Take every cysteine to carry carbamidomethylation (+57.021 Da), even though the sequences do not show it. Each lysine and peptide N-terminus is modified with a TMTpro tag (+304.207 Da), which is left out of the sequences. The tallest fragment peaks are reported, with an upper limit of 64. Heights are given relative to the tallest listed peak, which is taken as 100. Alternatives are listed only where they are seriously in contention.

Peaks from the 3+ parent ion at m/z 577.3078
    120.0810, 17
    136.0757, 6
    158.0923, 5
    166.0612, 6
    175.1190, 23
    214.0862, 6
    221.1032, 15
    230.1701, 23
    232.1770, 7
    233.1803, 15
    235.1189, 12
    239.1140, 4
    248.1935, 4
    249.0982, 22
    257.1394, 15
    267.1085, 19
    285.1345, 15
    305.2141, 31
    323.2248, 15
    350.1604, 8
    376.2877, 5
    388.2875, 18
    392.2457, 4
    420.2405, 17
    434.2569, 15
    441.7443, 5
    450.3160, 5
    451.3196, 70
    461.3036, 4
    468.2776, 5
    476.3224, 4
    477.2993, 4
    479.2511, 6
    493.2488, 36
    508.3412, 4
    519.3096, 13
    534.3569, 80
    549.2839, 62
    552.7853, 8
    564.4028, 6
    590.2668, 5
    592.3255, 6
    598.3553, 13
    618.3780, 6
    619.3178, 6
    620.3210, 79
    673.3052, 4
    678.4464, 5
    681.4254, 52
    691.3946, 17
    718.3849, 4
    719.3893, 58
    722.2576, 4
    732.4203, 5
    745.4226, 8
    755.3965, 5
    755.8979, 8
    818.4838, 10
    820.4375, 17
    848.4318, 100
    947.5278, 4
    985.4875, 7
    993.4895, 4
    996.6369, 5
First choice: EDAVEHFM[Oxidation]K (confidence 99%)
Mods: oxidation on M8; Molecular formula: C64[13C]14H122N14[15N]4O23S; Monoisotopic mass: 1728.9002 Da; Mass error: +0.8 ppm; Share of listed intensity explained: 71%; Backbone bonds with an ion: 8 of 8; Stretches of unproven order: none
Fragment ions:
120.08 → immonium F
239.11 → internal EH-CO
249.10 → internal EH-H2O
257.14 → internal HF-CO
267.11 → internal EH
285.13 → internal HF
305.21 → tag ion
434.26 → b1
441.74 → y4++
451.32 → y1
493.25 → b6++
534.36 → y2-CH4SO
549.28 → b2
592.33 → a3
598.36 → y2
620.32 → b3
681.43 → y3-CH4SO
691.39 → a4
719.39 → b4
745.42 → y3
818.48 → y4-CH4SO
820.44 → a5
848.43 → b5
947.53 → y5-CH4SO
985.49 → b6

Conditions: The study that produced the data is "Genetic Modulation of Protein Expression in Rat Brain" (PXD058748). Material from Rattus norvegicus was analysed. Conditions of this sample: material: whole brain. Protein digestion was performed with trypsin. For these measurements the instrument was Orbitrap Fusion and fragmentation was done by HCD.